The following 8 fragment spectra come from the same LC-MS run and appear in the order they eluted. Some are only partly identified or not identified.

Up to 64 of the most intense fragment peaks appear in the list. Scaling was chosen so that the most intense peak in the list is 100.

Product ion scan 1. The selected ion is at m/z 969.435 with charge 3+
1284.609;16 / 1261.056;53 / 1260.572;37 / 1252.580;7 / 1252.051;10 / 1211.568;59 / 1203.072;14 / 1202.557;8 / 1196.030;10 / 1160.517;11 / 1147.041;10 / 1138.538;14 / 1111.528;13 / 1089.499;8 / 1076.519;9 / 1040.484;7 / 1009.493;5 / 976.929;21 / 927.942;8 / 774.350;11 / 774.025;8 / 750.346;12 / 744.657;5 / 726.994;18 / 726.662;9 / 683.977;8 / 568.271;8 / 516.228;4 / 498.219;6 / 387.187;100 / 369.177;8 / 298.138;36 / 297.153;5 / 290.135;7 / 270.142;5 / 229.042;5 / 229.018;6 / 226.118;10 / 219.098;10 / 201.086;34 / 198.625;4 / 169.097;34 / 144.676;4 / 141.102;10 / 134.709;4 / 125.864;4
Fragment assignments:
mz,ion
219.098,y2
290.135,y3
387.187,y4
516.228,y5
976.929,b18++
1089.499,b20++
1160.517,b22++
1196.030,b23++
1260.572,b24++
201.086,y2-H2O
369.177,y4-H2O
498.219,y5-H2O
1284.609,b13-H3PO4
927.942,b18-H3PO4++
1040.484,b20-H3PO4++
1111.528,b22-H3PO4++
1147.041,b23-H3PO4++
1211.568,b24-H3PO4++
1252.051,b24-NH3++
141.102,PA-CO internal
169.097,PA internal
226.118,PQ internal
297.153,PQA internal
298.138,AEP internal
568.271,PQAAAE internal
Candidate: KKAEGAATEEEGT[+79.9663]PKESEPQAAAEPAEA
Reliability: 65%
Other contenders: KKAEGAAT[+79.9663]EEEGTPKESEPQAAAEPAEA [15%]; another sequence or form [20%]
The peaks do not settle the modification site.
Measured neutral mass: 2905.283 Da

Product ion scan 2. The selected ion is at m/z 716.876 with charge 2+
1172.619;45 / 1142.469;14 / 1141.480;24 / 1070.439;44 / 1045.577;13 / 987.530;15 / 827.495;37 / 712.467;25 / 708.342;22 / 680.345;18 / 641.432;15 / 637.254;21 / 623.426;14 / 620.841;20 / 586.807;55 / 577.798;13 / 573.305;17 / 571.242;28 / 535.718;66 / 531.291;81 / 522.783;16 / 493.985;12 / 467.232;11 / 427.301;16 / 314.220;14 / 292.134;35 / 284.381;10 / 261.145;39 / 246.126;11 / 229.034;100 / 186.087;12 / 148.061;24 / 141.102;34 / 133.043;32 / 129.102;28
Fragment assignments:
mz,ion
148.061,y1
261.145,y2
314.220,b2
427.301,b3
641.432,b5
712.467,b6
827.495,b7
987.530,b8
522.783,b9++
1172.619,b10
586.807,b10++
623.426,b5-H2O
577.798,b10-H2O++
133.043,Imm-C(cam)
Candidate: [+57.0215]-KKITIADC[+57.0215]GQLE
Reliability: 40%
Other contenders: KK[+57.0215]ITIADC[+57.0215]GQLE [30%]; another sequence or form [30%]
The peaks do not settle the modification site.
Measured neutral mass: 1431.737 Da

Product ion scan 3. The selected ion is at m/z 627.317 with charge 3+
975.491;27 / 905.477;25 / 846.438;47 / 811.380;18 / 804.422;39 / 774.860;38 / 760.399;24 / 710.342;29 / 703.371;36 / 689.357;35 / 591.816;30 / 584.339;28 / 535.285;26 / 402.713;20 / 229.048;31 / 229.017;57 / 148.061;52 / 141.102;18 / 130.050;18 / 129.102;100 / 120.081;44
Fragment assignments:
mz,ion
703.371,y6
804.422,y7
402.713,y7++
905.477,y8
584.339,b5
846.438,b7
975.491,b8
811.380,y14-NH3++
141.102,b3-H2O++
120.081,Imm-F
Candidate: KLGVE[+57.0215]FDETTADDRKV
Reliability: 30%
Other contenders: another sequence or form [70%]
Measured neutral mass: 1878.929 Da

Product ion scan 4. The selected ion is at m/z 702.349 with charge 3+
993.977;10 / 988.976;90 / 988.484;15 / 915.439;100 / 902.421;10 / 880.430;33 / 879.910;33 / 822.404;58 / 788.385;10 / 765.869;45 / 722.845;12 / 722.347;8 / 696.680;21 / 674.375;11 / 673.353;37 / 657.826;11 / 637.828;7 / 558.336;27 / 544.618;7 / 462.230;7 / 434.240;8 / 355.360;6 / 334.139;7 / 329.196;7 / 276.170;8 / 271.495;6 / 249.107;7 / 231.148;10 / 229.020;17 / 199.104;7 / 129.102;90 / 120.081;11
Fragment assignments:
mz,ion
558.336,y5
673.353,y6
788.385,y7
902.421,y8
657.826,y12++
722.347,y13++
765.869,y14++
822.404,y15++
879.910,y16++
915.439,y17++
988.976,y18++
276.170,b2
462.230,b4
329.196,b3-H2O
434.240,a4
696.680,precursor-NH3+++
334.139,FAD internal
120.081,Imm-F
722.845,y13++ isotope
Candidate: KFADLSEAANRNN[+0.9840]DALRQA
Reliability: 90%
Other contenders: nothing close
Bond coverage: 11 of 18
Source protein: Vimentin (VIM, P08670)
Measured neutral mass: 2104.025 Da

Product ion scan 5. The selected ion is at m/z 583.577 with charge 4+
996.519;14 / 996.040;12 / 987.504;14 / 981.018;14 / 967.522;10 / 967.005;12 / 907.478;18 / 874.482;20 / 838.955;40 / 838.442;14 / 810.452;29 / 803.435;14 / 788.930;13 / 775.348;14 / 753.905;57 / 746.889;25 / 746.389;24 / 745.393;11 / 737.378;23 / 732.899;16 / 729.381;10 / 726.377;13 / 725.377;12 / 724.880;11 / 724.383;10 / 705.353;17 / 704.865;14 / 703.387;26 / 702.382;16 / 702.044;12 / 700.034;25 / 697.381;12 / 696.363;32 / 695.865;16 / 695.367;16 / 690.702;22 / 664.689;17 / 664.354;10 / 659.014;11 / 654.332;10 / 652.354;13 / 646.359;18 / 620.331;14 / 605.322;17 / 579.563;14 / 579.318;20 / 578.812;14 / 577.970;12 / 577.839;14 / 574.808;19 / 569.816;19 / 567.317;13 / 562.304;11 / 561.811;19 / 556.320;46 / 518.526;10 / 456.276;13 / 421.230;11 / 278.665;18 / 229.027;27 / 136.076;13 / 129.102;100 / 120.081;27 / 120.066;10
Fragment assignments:
mz,ion
556.320,y5
278.665,y5++
577.839,y10++
646.359,y11++
703.387,y12++
753.905,y13++
810.452,y14++
874.482,y15++
996.040,y17++
664.354,y17+++
702.044,y18+++
456.276,b4
745.393,y13-NH3++
987.504,y17-NH3++
567.317,b5-NH3
695.367,b6-NH3
579.318,precursor-NH3++++
579.563,precursor-NH3++++ isotope
664.689,y17+++ isotope
702.382,y18+++ isotope
Candidate: KVLN[+0.9840]QQLTNHIRDTLPGLRN
Reliability: 85%
Other contenders: KVLNQ[+0.9840]QLTNHIRDTLPGLRN [10%]
The peaks do not settle the modification site.
Bond coverage: 10 of 19
Source protein: Dynamin-1 (DNM1, Q05193)
Measured neutral mass: 2330.279 Da

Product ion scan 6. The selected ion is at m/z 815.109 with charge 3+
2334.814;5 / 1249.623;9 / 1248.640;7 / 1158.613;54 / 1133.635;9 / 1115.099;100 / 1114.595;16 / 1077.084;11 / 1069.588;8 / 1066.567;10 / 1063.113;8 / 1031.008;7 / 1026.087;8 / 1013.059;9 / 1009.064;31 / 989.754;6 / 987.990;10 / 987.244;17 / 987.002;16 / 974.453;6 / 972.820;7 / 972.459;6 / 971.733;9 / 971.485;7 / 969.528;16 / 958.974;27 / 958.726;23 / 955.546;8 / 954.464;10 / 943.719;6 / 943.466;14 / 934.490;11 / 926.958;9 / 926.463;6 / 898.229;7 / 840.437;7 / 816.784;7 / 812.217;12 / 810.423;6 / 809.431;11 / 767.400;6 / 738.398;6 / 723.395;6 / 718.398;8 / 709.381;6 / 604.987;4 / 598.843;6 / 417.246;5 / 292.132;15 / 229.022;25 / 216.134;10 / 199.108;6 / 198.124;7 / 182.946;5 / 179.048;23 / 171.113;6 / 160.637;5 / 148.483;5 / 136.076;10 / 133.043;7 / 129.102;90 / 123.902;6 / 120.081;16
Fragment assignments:
mz,ion
179.048,y1
292.132,y2
934.490,y7
1248.640,y11
1114.595,y20++
216.134,b2
198.124,b2-H2O
199.108,b2-NH3
809.431,precursor-NH3+++
120.081,Imm-F
133.043,Imm-C(cam)
Candidate: KSPNGTIRN[+0.9840]ILGGTVFREPIIC[+57.0215]
Reliability: 50%
Other contenders: KSPN[+0.9840]GTIRNILGGTVFREPIIC[+57.0215] [25%]; another sequence or form [25%]
The peaks do not settle the modification site.
Measured neutral mass: 2442.305 Da

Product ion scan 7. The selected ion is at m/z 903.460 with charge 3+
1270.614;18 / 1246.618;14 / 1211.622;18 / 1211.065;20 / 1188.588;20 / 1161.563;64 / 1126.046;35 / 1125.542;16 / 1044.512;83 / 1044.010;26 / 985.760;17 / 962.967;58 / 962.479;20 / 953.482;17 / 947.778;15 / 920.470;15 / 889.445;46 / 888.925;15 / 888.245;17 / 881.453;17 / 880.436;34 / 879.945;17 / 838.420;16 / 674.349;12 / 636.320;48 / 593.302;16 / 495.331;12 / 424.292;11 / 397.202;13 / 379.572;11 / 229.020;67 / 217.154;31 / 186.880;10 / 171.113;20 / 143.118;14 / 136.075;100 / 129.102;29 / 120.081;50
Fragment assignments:
mz,ion
217.154,y2
424.292,b4
495.331,b5
838.420,b15++
962.479,b17++
1044.010,b18++
1125.542,b19++
879.945,b16-H2O++
880.436,b16-NH3++
120.081,Imm-F
136.075,Imm-Y
1044.512,b18++ isotope
1126.046,b19++ isotope
Candidate: KPVVAEFYGSKEDPQTFYYAVAVV at M+1
Reliability: 85%
Other contenders: another sequence or form [15%]
Bond coverage: 7 of 23
Source protein: Serotransferrin (TF, P02787)
Measured neutral mass: 2707.358 Da (M+1 peak)

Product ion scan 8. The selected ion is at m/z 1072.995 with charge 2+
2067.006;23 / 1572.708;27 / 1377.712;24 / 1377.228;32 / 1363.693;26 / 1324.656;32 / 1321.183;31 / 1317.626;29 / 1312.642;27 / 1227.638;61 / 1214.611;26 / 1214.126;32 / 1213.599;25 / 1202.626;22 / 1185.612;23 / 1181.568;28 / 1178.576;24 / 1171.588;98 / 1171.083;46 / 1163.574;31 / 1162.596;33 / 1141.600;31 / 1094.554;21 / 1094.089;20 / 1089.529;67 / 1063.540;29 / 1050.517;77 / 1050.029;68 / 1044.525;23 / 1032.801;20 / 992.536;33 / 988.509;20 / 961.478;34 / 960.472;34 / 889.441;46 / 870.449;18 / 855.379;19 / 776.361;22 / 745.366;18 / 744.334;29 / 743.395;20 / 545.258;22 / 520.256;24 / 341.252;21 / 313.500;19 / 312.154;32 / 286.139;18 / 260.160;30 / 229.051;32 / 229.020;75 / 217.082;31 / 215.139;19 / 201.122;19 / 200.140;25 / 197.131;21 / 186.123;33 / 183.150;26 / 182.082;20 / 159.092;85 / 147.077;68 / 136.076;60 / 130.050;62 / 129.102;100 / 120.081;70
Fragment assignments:
mz,ion
182.082,y1
200.140,b2
776.361,b7
889.441,b8
960.472,b9
1089.529,b10
545.258,b10++
1202.626,b11
1317.626,b12
120.081,Imm-F
136.076,Imm-Y
961.478,b9 isotope
Candidate: KAAFD[+57.0215]DAIAELDTLSEESY
Reliability: 15%
Other contenders: KAAFDD[+57.0215]AIAELDTLSEESY [15%]; another sequence or form [70%]
The peaks do not settle the modification site.
Measured neutral mass: 2143.975 Da

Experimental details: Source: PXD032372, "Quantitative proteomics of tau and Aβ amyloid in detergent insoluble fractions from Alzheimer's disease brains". The material is from Homo sapiens. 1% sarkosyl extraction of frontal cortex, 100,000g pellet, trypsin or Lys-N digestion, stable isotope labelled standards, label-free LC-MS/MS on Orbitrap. Experimental condition: material: frontal cortex; clinical group: Alzheimer's disease. Digested with Lys-N. Mass spectrometer: Orbitrap Eclipse. Fragmentation method: HCD.